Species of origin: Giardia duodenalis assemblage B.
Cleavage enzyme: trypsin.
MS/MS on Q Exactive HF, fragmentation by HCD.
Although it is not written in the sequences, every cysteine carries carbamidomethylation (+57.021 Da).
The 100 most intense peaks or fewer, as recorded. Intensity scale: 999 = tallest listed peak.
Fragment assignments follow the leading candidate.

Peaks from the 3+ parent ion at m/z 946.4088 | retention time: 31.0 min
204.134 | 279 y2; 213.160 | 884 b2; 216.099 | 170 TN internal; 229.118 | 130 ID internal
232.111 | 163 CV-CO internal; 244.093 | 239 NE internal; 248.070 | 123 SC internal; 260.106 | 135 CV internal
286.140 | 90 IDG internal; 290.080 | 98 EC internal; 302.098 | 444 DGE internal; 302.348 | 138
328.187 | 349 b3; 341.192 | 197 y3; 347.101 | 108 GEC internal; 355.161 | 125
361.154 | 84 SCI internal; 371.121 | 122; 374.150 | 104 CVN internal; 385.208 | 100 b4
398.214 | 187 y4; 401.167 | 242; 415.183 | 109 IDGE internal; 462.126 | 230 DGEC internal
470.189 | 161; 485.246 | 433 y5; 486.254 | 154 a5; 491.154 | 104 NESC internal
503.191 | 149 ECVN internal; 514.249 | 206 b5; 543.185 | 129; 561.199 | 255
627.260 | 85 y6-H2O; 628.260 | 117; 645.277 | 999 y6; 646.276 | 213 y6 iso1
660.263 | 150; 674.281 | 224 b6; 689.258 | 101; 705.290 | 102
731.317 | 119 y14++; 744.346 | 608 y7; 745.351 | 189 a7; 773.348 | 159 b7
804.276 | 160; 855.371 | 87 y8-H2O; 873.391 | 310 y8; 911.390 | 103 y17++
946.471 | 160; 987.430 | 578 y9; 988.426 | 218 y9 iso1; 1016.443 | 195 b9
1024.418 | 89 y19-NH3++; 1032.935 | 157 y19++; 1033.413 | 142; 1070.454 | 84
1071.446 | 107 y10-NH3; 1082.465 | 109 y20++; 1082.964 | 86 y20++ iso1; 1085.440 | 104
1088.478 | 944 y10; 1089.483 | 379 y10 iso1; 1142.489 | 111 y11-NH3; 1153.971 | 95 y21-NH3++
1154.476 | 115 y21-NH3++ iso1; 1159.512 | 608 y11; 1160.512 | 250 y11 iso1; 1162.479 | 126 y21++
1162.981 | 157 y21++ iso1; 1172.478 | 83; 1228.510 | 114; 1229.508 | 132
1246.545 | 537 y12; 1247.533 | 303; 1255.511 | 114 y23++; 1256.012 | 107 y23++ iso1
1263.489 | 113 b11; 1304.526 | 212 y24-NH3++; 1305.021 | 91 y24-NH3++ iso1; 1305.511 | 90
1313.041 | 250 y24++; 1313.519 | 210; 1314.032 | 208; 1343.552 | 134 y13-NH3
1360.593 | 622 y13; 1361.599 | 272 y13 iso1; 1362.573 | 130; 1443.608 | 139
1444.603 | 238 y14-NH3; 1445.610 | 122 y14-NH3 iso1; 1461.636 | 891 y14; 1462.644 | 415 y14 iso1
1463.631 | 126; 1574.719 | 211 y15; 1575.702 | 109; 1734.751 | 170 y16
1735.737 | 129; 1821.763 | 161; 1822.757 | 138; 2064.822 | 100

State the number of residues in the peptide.
26 amino acid residues.

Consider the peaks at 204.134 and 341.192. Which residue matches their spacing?
Gap 137.058: histidine (H), residue mass 137.059.

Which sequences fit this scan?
{"VIDGECVNESCITNSATNEVCSGHGK": "99%"}